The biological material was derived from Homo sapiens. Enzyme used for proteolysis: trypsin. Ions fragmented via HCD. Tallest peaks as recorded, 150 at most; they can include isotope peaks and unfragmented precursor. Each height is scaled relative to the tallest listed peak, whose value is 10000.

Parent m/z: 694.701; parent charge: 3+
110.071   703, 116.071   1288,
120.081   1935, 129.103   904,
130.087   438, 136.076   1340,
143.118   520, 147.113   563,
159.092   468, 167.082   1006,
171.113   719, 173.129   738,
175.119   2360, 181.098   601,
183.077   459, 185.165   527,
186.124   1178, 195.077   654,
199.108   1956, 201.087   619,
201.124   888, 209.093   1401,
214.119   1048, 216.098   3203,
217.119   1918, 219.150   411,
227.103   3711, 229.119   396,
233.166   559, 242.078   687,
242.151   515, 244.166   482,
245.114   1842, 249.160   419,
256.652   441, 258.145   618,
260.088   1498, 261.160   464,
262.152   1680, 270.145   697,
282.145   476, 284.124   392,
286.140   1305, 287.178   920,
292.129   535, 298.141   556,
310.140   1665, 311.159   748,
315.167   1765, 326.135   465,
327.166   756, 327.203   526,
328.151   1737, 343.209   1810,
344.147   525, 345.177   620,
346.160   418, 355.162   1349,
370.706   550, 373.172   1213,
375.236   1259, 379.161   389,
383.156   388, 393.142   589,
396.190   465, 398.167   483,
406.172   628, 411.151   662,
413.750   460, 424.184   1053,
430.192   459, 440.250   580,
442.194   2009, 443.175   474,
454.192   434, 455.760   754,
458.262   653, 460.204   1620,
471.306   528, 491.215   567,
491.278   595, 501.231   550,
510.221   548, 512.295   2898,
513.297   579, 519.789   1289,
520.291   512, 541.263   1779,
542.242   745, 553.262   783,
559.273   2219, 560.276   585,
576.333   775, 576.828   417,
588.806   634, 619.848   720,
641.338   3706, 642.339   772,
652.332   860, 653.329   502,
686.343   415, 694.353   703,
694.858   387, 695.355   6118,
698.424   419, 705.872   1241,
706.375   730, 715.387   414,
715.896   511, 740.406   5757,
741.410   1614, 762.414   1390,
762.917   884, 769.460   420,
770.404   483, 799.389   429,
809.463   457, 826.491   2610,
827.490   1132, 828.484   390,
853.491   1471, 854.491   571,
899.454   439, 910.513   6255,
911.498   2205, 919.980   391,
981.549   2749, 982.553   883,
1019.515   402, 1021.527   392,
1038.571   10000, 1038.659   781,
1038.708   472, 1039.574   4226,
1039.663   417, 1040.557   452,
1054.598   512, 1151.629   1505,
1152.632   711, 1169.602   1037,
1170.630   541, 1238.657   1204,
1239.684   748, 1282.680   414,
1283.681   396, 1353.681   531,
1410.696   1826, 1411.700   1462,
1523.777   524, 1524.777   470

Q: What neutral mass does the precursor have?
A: 2081.081 Da, obtained as 3 × (m/z − 1.00728).

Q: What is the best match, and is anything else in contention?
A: [Acetyl]-TTTNVLGDSLGAGIVEHLSR
Match confidence: 0.99

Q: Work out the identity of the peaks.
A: imm H at 110.071, a(1) at 116.071, internal LG-28 at 143.118, internal LG at 171.113, internal SL-28 at 173.129, y(1) at 175.119, internal NV-28 at 186.124, internal SL at 201.124, internal NV at 214.119, internal TN at 216.098, a(2) at 217.119, b(2)-18 at 227.103, internal VE at 229.119, internal GDS-18 at 242.078, internal LGA at 242.151, b(2) at 245.114, y(4)^2+ at 256.652, internal SLG at 258.145, internal GDS at 260.088, y(2) at 262.152, internal LGD at 286.140, internal TNV at 315.167, internal NVL at 327.203, b(3)-18 at 328.151, b(3) at 346.160, y(6)^2+ at 370.706, internal LGDS at 373.172, y(3) at 375.236, b(4)-18 at 442.194, b(4)-17 at 443.175, y(8)^2+ at 455.760, b(4) at 460.204, y(9)^2+ at 491.278, y(4) at 512.295, y(4) 13C at 513.297, y(10)^2+ at 519.789, y(10)^2+ 13C at 520.291, b(5)-18 at 541.263, b(5)-17 at 542.242, b(5) at 559.273, b(5) 13C at 560.276, y(11)^2+ at 576.333, y(12)^2+ at 619.848, y(5) at 641.338, y(5) 13C at 642.339, y(14)^2+ at 705.872, y(14)^2+ 13C at 706.375, y(6) at 740.406, y(6) 13C at 741.410, y(15)^2+ at 762.414, y(15)^2+ 13C at 762.917, y(7) at 853.491, y(7) 13C at 854.491, y(8) at 910.513, y(9) at 981.549, y(9) 13C at 982.553, y(10) at 1038.571, y(10) 13C at 1039.574

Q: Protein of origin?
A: Excitatory amino acid transporter 1 (SLC1A3, P43003), residues 480 to 499.